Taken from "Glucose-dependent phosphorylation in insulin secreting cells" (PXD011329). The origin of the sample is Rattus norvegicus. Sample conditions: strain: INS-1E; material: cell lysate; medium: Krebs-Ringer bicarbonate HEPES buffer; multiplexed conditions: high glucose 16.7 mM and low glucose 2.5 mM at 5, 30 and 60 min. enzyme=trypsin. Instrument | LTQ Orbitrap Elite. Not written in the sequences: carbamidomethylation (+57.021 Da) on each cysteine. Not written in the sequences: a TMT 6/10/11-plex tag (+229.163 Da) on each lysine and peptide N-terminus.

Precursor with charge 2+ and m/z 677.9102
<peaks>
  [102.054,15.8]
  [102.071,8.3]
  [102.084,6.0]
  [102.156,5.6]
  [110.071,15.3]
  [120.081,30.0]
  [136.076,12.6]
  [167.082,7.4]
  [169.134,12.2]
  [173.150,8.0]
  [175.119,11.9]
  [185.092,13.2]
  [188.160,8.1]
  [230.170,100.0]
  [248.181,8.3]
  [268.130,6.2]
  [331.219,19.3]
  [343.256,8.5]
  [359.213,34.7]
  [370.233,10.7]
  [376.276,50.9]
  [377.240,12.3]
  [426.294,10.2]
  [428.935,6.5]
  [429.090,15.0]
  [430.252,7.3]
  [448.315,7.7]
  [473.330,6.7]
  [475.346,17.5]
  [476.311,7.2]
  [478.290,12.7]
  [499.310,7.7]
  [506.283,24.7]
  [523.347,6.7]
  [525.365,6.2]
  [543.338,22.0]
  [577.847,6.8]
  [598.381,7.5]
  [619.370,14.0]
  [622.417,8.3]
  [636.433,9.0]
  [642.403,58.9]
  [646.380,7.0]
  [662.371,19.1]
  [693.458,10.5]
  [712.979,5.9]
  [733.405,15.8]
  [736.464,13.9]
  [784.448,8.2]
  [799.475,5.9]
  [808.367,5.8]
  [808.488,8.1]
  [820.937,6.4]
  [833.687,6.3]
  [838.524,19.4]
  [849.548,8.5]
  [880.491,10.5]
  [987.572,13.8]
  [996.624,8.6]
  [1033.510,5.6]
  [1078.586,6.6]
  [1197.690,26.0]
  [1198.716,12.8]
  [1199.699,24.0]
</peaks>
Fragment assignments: 376.276 (y1), 475.346 (y2), 622.417 (y3), 736.464 (y4), 849.548 (y5), 996.624 (y6), 359.213 (b1), 506.283 (b2), 619.370 (b3), 733.405 (b4), 880.491 (b5), 331.219 (a1), 478.290 (a2), 102.054 (imm E), 120.081 (imm F), 230.170 (intact tag)
Peptide: EFINFVK
Est. probability: 0.99
Chemical formula: C60[13C]8H105N11[15N]2O15
Theoretical neutral mass: 1353.8062 Da
Error: -0.3 ppm
Matched intensity: 42%
Bonds covered: 6 of 6
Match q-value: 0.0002
Protein: NPC intracellular cholesterol transporter 1 (Npc1, G3V7K5)
Location: 587-593
Precursor neutral mass: 1353.806 Da